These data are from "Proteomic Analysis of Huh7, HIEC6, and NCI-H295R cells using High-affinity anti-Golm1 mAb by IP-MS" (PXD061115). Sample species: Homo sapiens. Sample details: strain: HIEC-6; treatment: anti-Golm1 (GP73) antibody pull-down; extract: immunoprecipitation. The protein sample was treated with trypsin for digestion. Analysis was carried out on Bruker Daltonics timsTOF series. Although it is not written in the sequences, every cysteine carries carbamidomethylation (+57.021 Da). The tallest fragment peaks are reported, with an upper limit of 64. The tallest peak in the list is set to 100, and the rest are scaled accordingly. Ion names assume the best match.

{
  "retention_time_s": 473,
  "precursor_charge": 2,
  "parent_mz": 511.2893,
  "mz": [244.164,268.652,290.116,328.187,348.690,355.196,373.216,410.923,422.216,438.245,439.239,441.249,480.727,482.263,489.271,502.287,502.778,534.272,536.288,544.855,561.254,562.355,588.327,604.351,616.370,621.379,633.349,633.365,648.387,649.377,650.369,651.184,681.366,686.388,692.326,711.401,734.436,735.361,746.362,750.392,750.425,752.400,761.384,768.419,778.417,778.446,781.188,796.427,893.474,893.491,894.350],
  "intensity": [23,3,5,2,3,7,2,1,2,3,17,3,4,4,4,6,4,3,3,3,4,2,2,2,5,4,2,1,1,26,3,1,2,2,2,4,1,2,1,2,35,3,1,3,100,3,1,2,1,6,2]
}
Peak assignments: {"y2 +PK": 244.164, "y3 +E": 373.216, "y6 +QPL": 711.401, "y7 +G": 768.419, "b4": 439.239, "b5 +P": 536.288, "b5^2": 268.652, "b6 +L": 649.377, "b7 +E": 778.417, "b8^2 +P": 438.245, "y3-H2O": 355.196, "y7-H2O": 750.425, "b4-NH3": 422.216, "b7-NH3": 761.384, "a6": 621.379, "precursor-H2O^2": 502.287, "precursor-NH3^2": 502.778}
Proposed peptide: [+26.0157]-ARGQPLEPK
Assignment confidence: 80%
Alternative assignments: none